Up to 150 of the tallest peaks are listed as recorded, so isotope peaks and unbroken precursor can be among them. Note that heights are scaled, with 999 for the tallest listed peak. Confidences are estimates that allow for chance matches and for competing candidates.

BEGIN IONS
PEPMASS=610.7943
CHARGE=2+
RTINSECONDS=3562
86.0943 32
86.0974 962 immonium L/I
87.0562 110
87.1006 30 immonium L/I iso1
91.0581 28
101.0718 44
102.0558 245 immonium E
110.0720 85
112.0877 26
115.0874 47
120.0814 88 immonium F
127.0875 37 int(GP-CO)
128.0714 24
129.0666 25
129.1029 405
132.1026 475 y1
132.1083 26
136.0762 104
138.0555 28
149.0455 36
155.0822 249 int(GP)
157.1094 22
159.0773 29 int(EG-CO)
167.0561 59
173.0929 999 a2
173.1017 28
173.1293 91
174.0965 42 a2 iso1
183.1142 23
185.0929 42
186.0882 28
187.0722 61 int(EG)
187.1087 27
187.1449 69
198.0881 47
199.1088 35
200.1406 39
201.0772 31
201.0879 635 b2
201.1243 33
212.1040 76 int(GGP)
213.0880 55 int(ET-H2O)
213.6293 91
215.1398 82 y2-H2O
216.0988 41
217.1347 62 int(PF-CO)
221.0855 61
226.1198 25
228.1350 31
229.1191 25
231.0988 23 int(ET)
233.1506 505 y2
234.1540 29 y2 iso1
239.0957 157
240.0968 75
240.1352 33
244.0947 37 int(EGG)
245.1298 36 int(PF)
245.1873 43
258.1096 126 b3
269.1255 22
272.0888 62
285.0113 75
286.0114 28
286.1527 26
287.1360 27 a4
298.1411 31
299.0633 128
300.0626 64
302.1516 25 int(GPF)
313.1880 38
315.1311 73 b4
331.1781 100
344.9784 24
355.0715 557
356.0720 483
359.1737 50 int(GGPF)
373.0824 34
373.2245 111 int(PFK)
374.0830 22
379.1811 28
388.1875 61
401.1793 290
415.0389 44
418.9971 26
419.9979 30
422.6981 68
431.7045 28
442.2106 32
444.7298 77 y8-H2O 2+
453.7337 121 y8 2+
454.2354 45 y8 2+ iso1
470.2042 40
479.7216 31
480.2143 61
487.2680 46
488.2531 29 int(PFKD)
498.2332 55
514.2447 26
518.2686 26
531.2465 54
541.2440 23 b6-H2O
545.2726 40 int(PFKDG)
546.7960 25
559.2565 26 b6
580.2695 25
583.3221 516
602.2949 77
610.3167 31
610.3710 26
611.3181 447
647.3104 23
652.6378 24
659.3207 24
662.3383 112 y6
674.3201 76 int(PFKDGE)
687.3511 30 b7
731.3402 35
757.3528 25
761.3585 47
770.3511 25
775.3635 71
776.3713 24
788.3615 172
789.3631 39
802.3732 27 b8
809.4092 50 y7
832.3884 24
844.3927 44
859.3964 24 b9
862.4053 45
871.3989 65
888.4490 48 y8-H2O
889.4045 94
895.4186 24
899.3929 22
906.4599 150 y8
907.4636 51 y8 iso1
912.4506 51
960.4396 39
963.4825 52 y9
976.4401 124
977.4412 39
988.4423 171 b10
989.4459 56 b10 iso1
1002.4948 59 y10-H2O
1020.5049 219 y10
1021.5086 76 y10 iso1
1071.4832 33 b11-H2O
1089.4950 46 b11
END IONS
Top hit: AEGGPFKDGETL 99%
Molecular formula: C53H81N13O20 | Bond coverage: 10 of 11 | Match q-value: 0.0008 | Species: Homo sapiens | Neutral mass: 1219.574 Da

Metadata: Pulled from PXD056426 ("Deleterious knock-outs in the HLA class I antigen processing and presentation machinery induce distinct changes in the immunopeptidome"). Sample species: Homo sapiens. Recorded for this sample: strain: HAP1; material: cultured cells; extract: HLA class I immunopeptides (W6/32 immunoprecipitation). These peptides were analyzed without prior protease digestion. MS/MS on Q Exactive HF, fragmentation by HCD.